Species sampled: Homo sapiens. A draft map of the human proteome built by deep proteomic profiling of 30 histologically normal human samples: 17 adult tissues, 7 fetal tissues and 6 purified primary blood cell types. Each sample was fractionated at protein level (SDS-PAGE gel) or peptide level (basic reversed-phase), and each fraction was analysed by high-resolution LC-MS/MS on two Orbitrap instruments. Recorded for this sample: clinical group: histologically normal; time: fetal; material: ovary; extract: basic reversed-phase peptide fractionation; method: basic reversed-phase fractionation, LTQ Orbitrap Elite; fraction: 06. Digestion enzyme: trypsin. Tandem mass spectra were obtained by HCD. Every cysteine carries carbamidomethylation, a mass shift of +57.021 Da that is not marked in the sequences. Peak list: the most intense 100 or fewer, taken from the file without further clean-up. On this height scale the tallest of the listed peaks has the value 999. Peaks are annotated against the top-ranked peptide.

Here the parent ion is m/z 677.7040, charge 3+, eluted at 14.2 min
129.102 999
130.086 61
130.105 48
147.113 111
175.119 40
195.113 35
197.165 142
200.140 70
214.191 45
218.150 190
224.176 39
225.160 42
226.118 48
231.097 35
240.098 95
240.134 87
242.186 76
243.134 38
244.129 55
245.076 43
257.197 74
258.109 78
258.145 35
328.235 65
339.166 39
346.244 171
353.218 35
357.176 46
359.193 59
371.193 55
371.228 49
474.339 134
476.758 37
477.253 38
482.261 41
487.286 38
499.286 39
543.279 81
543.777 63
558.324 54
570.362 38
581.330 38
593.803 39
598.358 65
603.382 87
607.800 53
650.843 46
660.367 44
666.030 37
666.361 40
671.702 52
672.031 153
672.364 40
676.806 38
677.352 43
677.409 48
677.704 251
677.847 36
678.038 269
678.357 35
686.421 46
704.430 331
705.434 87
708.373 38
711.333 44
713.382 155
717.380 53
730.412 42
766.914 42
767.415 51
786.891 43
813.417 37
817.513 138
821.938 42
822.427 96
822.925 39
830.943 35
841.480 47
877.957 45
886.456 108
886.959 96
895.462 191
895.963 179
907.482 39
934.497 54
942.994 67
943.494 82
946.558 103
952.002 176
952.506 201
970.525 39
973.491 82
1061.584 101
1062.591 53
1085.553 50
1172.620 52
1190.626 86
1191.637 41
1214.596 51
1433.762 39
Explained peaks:
y1+	147.113
y2+	218.150
y3+	346.244
y4+	474.339
y5+	603.382
y6+	704.430
y7+	817.513
y8+	946.558
y9+	1061.584
y10+	1190.626
y12+	1433.762
y12++	717.380
y13++	766.914
y14++	830.943
y15++	895.462
y16++	952.002
b2+	242.186
b3+	371.228
b4+	499.286
b5+	598.358
b6+	713.382
b7+	841.480
b8+	970.525
b9+	1085.553
b9++	543.279
b10+	1214.596
b10++	607.800
b15++	907.482
b16++	942.994
y1-H2O+	129.102
y1-NH3+	130.086
y2-H2O+	200.140
y3-H2O+	328.235
y6-H2O+	686.421
y10-H2O+	1172.620
y12-H2O++	708.373
y14-H2O++	821.938
y14-NH3++	822.427
y15-H2O++	886.456
b2-H2O+	224.176
b2-NH3+	225.160
b3-H2O+	353.218
b4-NH3+	482.261
b5-NH3+	581.330
b8-H2O++	476.758
b8-NH3++	477.253
b16-NH3++	934.497
a2+	214.191
a5+	570.362
prec-H2O+++	671.702
prec-NH3+++	672.031
prec+++	677.704
int TE	231.097
int EQ-H2O	240.098
int KE-H2O	240.134
int IE	243.134
int DK	244.129
int ED	245.076
int KK	257.197
int EQ	258.109
int KE	258.145
int EQV-H2O	339.166
int EQV	357.176
int TEK	359.193
int IEQ	371.193
int TEKK	487.286
y1-H2O+ isotope	130.105
b9++ isotope	543.777
prec-NH3+++ isotope	672.364
prec+++ isotope	678.038
y6+ isotope	705.434
y13++ isotope	767.415
y14-NH3++ isotope	822.925
y15-H2O++ isotope	886.959
y15++ isotope	895.963
b16++ isotope	943.494
y16++ isotope	952.506
y9+ isotope	1062.591
y10+ isotope	1191.637
Likeliest peptide: KIEQVDKEDEITEKKAK [very strong, 99%]
Formula: C87H151N23O32
From protein: Nucleolar protein 58 (NOP58, Q9Y2X3)
Location: 444-460
Species: Homo sapiens
Observed mass: 2030.090 Da